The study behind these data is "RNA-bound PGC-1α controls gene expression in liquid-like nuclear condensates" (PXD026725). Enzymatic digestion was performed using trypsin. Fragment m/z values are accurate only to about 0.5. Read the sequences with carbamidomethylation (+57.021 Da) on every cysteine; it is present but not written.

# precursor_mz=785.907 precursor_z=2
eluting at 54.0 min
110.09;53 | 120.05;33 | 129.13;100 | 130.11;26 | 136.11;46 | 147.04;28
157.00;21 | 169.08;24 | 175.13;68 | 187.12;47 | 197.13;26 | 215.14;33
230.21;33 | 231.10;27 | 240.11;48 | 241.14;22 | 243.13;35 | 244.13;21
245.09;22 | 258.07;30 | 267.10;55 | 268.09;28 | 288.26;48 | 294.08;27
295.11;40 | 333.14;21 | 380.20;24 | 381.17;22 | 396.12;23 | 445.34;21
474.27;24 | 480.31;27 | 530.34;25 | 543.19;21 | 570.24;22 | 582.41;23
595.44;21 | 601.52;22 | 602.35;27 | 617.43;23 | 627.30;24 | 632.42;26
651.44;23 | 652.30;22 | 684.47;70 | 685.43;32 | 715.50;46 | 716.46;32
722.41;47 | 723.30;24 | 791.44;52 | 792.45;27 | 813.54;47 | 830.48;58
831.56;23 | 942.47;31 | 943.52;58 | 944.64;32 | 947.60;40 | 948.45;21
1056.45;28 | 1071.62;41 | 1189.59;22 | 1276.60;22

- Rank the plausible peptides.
  LEEQQLDLQGELR
Probability: 0.99

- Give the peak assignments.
  y1 175.13, a2 215.14, b2 243.13, y2 288.26, y4 474.27, y5 602.35, y6 715.50, y7 830.48, y7 isotope 831.56, y8 943.52, y8 isotope 944.64, y9 1071.62

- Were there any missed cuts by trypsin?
  No site was missed.